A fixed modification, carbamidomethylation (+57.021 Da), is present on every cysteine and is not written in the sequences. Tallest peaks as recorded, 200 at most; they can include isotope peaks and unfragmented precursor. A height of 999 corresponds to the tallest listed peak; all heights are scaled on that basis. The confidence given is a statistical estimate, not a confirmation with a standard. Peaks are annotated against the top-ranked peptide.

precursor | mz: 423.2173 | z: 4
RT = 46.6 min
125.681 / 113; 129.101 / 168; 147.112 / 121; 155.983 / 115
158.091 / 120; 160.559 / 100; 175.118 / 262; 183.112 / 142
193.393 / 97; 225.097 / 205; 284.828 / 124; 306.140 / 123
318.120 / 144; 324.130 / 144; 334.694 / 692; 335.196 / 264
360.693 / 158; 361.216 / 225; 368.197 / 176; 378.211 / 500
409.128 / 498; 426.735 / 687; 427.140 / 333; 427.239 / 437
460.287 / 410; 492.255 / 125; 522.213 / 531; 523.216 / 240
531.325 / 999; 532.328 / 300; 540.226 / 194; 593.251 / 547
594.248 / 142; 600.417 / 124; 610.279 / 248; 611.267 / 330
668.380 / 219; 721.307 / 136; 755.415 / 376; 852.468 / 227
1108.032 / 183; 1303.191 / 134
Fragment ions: 158.09 = y1-NH3 | 175.12 = y1 | 225.10 = internal SH | 284.83 = y8(3+) | 306.14 = b5(2+) | 334.69 = y6(2+) | 335.20 = y6(2+) 13C | 361.22 = y3 | 378.21 = y7(2+) | 409.13 = b3-H2O | 426.74 = y8(2+) | 427.14 = b3 | 427.24 = y8(2+) 13C | 460.29 = y4 | 492.26 = internal PSHAV | 522.21 = b4-H2O | 523.22 = b4-H2O 13C | 531.33 = y5 | 532.33 = y5 13C | 540.23 = b4 | 593.25 = b5-H2O | 611.27 = b5 | 668.38 = y6 | 721.31 = b6-H2O | 755.42 = y7 | 852.47 = y8
ID: ECHLAQVPSHAVVSR - near certain
Formula: C71H116N24O22S | Theoretical neutral mass: 1688.8417 Da | Precursor mass error: -0.9 ppm | Cleavages seen: 10 of 14 | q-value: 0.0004 | Protein match: Lactotransferrin (Ltf, P08071) | Species: Mus musculus | Precursor neutral mass: 1688.840 Da

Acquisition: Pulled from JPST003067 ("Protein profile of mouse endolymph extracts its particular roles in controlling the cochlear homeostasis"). Sample: Mus musculus. The study profiles the proteins of mouse cochlear endolymph and perilymph to infer their roles in cochlear homeostasis. Fluid from C57BL/6J mice was analysed by LC-MS/MS. The sample: strain: C57BL/6J. Digestion was done with trypsin. Acquired on Q Exactive.